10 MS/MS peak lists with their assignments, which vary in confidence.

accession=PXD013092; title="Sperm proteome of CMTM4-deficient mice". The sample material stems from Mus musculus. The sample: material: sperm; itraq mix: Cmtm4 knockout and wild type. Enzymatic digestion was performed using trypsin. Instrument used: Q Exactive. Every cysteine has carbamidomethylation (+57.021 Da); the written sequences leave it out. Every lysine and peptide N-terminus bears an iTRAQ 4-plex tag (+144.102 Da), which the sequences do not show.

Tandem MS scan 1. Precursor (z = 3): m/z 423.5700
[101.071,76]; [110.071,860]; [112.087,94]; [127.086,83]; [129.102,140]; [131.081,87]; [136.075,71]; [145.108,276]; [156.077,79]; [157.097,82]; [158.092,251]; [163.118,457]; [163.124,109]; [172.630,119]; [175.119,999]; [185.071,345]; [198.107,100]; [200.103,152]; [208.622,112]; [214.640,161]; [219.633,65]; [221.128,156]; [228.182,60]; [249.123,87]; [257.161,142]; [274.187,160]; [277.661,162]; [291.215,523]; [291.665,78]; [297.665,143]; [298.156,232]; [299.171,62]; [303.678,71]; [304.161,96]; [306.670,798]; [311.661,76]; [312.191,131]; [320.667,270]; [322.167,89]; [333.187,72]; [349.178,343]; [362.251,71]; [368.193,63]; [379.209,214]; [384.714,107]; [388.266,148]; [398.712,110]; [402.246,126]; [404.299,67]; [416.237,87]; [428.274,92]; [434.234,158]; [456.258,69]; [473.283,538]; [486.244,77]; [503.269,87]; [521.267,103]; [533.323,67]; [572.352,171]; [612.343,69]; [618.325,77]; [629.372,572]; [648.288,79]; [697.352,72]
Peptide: RDSHGVAQVR (99%)
Elemental formula: C49[13C]3H89N20[15N]O16
Theoretical neutral mass: 1267.6867 Da
Precursor mass error: +1.1 ppm
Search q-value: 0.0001
Assigned peaks: imm. Q (101.071), imm. H (110.071), imm. R-NH3 (112.087), internal-GV-CO (129.102), intact tag (145.108), internal-GV (157.097), y1-NH3 (158.092), y1 (175.119), internal-AQ (200.103), b2 2+ (208.622), y2-NH3 (257.161), y2 (274.187), internal-VAQ (299.171), b4-H2O 2+ (311.661), b4 2+ (320.667), b5 2+ (349.178), b6 2+ (398.712), y3 (402.246), b2 (416.237), b7 2+ (434.234), y4-NH3 (456.258), y4 (473.283), b3-NH3 (486.244), b3 (503.269), y5 (572.352), y6-NH3 (612.343), y6 (629.372), b5 (697.352)

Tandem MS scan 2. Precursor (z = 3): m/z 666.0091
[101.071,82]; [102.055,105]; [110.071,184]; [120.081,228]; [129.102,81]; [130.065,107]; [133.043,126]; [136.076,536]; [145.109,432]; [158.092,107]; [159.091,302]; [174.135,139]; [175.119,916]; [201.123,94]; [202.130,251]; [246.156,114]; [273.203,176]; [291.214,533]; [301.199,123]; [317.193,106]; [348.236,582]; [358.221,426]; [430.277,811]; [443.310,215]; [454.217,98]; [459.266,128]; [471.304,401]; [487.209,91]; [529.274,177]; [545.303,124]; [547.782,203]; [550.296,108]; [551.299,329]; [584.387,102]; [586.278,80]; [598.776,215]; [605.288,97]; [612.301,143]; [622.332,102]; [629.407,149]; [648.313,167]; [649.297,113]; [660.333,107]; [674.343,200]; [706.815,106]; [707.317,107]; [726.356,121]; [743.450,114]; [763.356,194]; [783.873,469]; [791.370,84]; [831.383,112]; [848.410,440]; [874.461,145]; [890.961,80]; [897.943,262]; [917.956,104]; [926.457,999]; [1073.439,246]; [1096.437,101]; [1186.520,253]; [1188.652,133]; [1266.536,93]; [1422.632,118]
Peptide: GVGIISEGNETVEDIAAR plus a sodium ion in place of a proton (+21.982 Da), site not determined (90%)
Assigned peaks: imm. E (102.055), intact tag (145.109), y1-NH3 (158.092), a1 (174.135), y1 (175.119), b1 (202.130), y2 (246.156), a2 (273.203), b2 (301.199), y3 (317.193), b3 (358.221), y4 (430.277), a4 (443.310), b4 (471.304), y5 (545.303), b5 (584.387), precursor-NH3 3+ (660.333), y6 (674.343), y13 2+ (706.815), y13 2+ M+1 (707.317), y14 2+ (763.356), y16 2+ (848.410), y8 (874.461), y17 2+ (897.943)

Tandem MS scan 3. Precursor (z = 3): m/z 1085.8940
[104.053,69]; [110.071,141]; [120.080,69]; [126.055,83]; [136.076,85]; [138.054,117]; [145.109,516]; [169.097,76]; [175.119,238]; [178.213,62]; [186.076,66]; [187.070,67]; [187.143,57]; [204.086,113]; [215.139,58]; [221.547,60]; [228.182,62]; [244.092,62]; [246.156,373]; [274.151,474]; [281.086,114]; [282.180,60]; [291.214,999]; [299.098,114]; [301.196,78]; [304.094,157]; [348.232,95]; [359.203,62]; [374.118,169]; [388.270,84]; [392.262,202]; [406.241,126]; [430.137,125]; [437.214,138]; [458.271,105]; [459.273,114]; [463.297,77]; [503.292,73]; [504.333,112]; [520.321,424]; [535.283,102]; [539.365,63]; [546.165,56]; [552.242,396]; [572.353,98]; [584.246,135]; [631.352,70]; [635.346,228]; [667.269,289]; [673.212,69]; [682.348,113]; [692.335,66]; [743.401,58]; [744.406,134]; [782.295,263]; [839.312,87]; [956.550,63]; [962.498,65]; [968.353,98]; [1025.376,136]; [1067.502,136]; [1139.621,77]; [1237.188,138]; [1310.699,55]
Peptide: EYDDN[+0.9840]GEGITIFRPLHLANKFEDK as its M+1 isotope (90%)
Elemental formula: C138[13C]9H224N35[15N]3O45
Theoretical neutral mass: 3253.6621 Da
Assigned peaks: imm. H (110.071), imm. F (120.080), imm. Y (136.076), intact tag (145.109), internal-GE (187.070), internal-IT-CO (187.143), internal-IT (215.139), internal-GEG (244.092), a1 (246.156), b1 (274.151), y1 (291.214), y2 (406.241), b2 (437.214), y3 (535.283), b3 (552.242), b4 (667.269), y4 (682.348), b5 (782.295), b6 (839.312), b7 (968.353), b8 (1025.376), y7 (1139.621), y19 2+ (1237.188)

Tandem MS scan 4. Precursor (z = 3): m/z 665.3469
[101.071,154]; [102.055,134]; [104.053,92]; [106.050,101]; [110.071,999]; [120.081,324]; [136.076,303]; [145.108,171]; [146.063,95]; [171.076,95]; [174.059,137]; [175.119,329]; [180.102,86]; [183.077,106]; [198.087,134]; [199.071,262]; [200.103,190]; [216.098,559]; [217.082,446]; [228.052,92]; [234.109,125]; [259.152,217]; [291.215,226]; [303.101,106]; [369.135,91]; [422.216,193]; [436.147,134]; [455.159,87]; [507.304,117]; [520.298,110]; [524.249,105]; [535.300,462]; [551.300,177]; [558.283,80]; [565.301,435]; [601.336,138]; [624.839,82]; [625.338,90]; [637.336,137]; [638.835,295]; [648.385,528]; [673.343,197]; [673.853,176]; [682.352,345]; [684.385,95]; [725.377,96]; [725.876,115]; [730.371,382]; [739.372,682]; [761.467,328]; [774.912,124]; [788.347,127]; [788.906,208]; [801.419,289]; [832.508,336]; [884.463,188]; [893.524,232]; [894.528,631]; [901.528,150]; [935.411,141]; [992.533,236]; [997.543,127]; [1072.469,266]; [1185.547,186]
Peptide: NYLLLACHFSNVLAQS (99%)
Elemental formula: C87[13C]3H140N23[15N]O25S
Theoretical neutral mass: 1993.0213 Da
Precursor mass error: -1.2 ppm
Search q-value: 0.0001
Assigned peaks: imm. Q (101.071), y1 (106.050), imm. H (110.071), imm. F (120.081), imm. Y (136.076), intact tag (145.108), internal-AQ (200.103), y2-H2O (216.098), y2-NH3 (217.082), y2 (234.109), b1 (259.152), internal-ACH (369.135), b2 (422.216), a3 (507.304), b3 (535.300), b8 2+ (565.301), b9 2+ (638.835), b4 (648.385), b10-H2O 2+ (673.343), b10 2+ (682.352), y13 2+ (730.371), b11 2+ (739.372), b5 (761.467), b12 2+ (788.906), b6 (832.508), b7 (992.533)

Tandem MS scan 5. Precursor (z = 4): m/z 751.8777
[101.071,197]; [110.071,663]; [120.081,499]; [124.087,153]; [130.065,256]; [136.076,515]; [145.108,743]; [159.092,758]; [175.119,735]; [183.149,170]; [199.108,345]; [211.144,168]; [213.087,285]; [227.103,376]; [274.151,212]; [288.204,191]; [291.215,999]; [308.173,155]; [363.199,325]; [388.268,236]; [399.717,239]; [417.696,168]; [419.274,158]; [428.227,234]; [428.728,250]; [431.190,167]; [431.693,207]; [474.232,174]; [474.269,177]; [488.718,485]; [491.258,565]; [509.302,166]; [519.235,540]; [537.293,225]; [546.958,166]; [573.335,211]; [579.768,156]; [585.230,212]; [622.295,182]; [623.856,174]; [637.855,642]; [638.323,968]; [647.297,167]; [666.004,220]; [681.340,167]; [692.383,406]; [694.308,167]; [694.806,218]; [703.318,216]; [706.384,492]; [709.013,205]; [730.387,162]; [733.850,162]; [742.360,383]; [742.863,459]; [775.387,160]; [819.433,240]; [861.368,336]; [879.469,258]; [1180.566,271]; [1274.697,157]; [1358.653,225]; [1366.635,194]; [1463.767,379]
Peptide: VCDILKQEHPEWGDEQLFQTSR as its M+1 isotope (99%)
Elemental formula: C126[13C]6H203N35[15N]2O41S
Theoretical neutral mass: 3002.4800 Da
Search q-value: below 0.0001
Assigned peaks: imm. Q (101.071), imm. H (110.071), imm. F (120.081), intact tag (145.108), imm. W (159.092), y1 (175.119), internal-PE-CO (199.108), internal-PE (227.103), y3 (363.199), y4-NH3 (474.232), y4 (491.258), b6 2+ (509.302), b3 (519.235), b7 2+ (573.335), internal-PEWGD (585.230), b8 2+ (637.855), y5 (638.323), b14 3+ (666.004), b9 2+ (706.384), b15 3+ (709.013), b11 2+ (819.433), y7 (879.469), y10 (1180.566), b8 (1274.697), y11 (1366.635)

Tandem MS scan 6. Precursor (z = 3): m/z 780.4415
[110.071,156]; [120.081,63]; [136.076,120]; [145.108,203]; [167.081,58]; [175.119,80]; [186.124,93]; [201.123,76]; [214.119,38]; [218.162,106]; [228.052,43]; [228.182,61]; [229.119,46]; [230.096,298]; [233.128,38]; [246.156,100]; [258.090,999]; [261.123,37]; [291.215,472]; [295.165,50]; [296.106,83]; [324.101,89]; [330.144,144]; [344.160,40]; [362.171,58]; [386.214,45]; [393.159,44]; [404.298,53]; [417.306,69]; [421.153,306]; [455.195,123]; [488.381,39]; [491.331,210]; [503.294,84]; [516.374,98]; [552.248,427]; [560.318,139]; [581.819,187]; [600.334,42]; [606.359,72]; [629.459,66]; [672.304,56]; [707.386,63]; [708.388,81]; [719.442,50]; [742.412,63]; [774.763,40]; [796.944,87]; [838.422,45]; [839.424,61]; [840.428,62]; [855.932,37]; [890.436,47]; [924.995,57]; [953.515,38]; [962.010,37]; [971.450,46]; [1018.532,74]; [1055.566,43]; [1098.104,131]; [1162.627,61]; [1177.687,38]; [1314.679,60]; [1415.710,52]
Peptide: not identified

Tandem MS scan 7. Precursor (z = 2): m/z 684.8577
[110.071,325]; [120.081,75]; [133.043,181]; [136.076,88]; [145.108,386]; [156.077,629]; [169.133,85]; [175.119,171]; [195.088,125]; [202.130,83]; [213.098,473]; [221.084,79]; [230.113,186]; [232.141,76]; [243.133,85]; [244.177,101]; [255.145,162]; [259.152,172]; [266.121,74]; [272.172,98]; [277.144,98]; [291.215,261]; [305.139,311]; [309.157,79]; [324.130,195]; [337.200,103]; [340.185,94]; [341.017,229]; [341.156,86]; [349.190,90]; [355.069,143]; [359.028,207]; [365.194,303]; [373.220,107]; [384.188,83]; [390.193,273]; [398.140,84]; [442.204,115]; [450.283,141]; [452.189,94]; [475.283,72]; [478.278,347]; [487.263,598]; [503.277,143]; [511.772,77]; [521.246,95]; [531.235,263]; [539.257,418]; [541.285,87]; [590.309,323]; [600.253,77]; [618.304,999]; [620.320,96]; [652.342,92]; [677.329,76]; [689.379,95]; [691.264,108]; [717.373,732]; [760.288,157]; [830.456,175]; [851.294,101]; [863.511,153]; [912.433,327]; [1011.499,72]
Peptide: VENMVIPTQGH (99%)
Elemental formula: C56[13C]3H97N16[15N]O18S
Theoretical neutral mass: 1367.6989 Da
Precursor mass error: +1.4 ppm
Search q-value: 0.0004
Assigned peaks: imm. H (110.071), intact tag (145.108), y1 (156.077), y2-H2O (195.088), y2 (213.098), internal-TQ (230.113), b1 (244.177), y3-NH3 (324.130), y3 (341.156), b2 (373.220), internal-PTQG (384.188), y4 (442.204), b3 (487.263), y5-H2O (521.246), y5 (539.257), a4 (590.309), b4 (618.304), y6 (652.342), a5 (689.379), b5 (717.373), b6 (830.456)

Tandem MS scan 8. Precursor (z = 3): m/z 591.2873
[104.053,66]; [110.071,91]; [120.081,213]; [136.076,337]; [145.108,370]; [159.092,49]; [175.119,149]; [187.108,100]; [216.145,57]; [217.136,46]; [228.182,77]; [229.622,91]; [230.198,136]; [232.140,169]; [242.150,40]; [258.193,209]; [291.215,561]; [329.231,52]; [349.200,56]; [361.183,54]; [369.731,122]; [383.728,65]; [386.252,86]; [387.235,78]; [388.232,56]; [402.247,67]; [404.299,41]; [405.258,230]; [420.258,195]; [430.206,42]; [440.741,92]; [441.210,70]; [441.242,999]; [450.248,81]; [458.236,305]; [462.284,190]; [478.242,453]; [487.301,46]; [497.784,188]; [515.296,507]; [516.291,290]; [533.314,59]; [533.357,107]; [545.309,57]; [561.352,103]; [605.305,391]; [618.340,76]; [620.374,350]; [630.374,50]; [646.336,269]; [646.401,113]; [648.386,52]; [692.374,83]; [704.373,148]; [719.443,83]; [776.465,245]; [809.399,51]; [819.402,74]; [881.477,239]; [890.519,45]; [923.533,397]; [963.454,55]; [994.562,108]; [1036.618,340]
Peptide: LEQMYGSN[+0.9840]VFPEGR (99%)
Elemental formula: C75[13C]3H118N19[15N]O25S
Theoretical neutral mass: 1770.8369 Da
Precursor mass error: +1.8 ppm
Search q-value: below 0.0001
Assigned peaks: imm. M (104.053), imm. F (120.081), imm. Y (136.076), intact tag (145.108), y1 (175.119), y4 2+ (229.622), a1 (230.198), y2 (232.140), b1 (258.193), y3 (361.183), b2 (387.235), y4-NH3 (441.210), y4 (458.236), a3 (487.301), b3 (515.296), y5 (605.305), a4 (618.340), b4 (646.336), y6 (704.373), b5 (809.399), y7 (819.402), y9 (963.454)

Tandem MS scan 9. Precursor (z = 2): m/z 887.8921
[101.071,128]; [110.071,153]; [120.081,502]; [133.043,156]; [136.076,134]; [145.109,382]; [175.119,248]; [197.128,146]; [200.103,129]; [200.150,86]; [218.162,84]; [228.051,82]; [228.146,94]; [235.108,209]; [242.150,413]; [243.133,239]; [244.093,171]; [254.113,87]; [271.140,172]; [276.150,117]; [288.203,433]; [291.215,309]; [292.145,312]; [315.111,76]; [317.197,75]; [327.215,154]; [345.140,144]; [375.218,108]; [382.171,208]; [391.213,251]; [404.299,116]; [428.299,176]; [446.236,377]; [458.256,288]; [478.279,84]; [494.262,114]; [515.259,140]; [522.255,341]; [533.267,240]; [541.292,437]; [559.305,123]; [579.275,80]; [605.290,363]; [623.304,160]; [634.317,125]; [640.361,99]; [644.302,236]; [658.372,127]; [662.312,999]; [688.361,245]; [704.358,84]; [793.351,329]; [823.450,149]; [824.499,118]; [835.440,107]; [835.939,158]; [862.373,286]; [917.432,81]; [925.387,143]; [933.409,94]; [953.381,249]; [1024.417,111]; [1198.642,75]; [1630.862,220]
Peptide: TAESEMCATQDFQL (99%)
Elemental formula: C70[13C]3H115N18[15N]O28S2
Theoretical neutral mass: 1773.7671 Da
Precursor mass error: +1.4 ppm
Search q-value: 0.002
Assigned peaks: imm. Q (101.071), imm. F (120.081), imm. C(cam) (133.043), intact tag (145.109), a1 (218.162), y2-H2O (242.150), y2-NH3 (243.133), b2 (317.197), internal-TQD (345.140), b3 (446.236), b4-H2O (515.259), y4 (522.255), b4 (533.267), a5 (634.317), b5-H2O (644.302), b5 (662.312), b6 (793.351), a7 (925.387), b7 (953.381), b8 (1024.417)

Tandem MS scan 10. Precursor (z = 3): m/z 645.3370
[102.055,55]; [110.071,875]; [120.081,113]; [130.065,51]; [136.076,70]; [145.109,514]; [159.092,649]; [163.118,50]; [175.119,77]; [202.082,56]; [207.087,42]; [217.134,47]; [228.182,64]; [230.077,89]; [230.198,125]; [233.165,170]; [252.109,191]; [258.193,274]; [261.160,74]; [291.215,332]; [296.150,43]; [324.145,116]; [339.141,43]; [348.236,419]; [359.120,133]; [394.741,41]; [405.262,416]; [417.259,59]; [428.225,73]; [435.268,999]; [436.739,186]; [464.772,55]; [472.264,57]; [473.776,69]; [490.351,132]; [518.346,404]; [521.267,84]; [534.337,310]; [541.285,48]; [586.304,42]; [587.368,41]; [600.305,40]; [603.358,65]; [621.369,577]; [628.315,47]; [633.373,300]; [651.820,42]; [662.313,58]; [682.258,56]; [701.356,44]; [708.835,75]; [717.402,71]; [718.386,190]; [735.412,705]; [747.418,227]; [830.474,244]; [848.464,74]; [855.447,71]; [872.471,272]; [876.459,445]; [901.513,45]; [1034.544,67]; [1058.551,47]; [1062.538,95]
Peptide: IFIN[+0.9840]NEWHNSVSGK (95%)
Elemental formula: C82[13C]6H132N22[15N]2O25
Theoretical neutral mass: 1932.9937 Da
Precursor mass error: -2.4 ppm
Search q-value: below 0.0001
Assigned peaks: imm. E (102.055), imm. H (110.071), imm. F (120.081), intact tag (145.109), imm. W (159.092), internal-NS (202.082), internal-N[+0.9840]N (230.077), a1 (230.198), internal-FI-CO (233.165), internal-HN (252.109), b1 (258.193), internal-FI (261.160), y1 (291.215), internal-WH-CO (296.150), internal-WH (324.145), internal-HNS (339.141), y2 (348.236), internal-N[+0.9840]NE (359.120), b2 (405.262), y3-H2O (417.259), y7-NH3 2+ (428.225), y3 (435.268), y7 2+ (436.739), a3 (490.351), b3 (518.346), y8-NH3 2+ (521.267), y4 (534.337), b8 2+ (600.305), y5-H2O (603.358), y5 (621.369), b4 (633.373), y11 2+ (708.835), y6-H2O (717.402), y6-NH3 (718.386), y6 (735.412), b5 (747.418), a6 (848.464), y7-NH3 (855.447), y7 (872.471), b6 (876.459), a7 (1034.544), y8 (1058.551), b7 (1062.538)